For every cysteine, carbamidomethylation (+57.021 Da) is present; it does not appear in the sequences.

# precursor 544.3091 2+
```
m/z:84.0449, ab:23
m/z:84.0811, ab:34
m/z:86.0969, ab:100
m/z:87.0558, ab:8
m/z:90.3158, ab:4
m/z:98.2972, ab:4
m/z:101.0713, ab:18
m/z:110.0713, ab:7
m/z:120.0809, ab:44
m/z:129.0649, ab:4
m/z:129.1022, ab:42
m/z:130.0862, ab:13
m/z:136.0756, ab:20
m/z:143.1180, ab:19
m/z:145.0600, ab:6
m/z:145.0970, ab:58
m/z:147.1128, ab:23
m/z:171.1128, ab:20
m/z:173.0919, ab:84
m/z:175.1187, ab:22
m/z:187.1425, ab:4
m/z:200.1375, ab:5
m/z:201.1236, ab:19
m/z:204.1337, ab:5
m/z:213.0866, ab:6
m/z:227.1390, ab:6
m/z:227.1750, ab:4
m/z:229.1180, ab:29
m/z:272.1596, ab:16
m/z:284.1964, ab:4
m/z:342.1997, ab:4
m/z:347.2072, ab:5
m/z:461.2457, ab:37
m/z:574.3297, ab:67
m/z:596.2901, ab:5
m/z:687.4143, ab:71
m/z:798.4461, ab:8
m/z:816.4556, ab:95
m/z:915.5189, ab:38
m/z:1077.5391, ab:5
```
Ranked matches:
- TAVELLNATR | 99%
Calculated mass: 1086.6033 Da
Matched intensity: 74%
Cleavages seen: 7 of 9
Precursor neutral mass: 1086.604 Da
Order not fixed by the main ion series: T1-A2, A8-T9
Ion assignments: 175.1187 is y(1)+ +R, 347.2072 is y(3)+ +AT, 461.2457 is y(4)+ +N, 574.3297 is y(5)+ +L, 687.4143 is y(6)+ +L, 816.4556 is y(7)+ +E, 915.5189 is y(8)+ +V, 173.0919 is b(2)+ +TA, 272.1596 is b(3)+ +V, 798.4461 is y(7)-H2O+, 145.0970 is a(2)+, 143.1180 is internal AV-CO, 171.1128 is internal AV, 201.1236 is internal VE-CO, 227.1750 is internal LL, 229.1180 is internal VE, 342.1997 is internal VEL, 84.0449 is imm E-H2O, 86.0969 is imm L/I, 87.0558 is imm N

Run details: This sample is of Arabidopsis thaliana origin. Anti-GFP co-immunoprecipitation from 14-day-old Arabidopsis seedlings; LC-MS/MS on a Q Exactive Plus with HCD fragmentation. Conditions of this sample: material: seedlings; time: 14 days; extract: anti-GFP co-immunoprecipitate. The digesting enzyme was trypsin. Peaks come from MaxQuant's processed lists, in which most multiply charged fragments are given as 1+.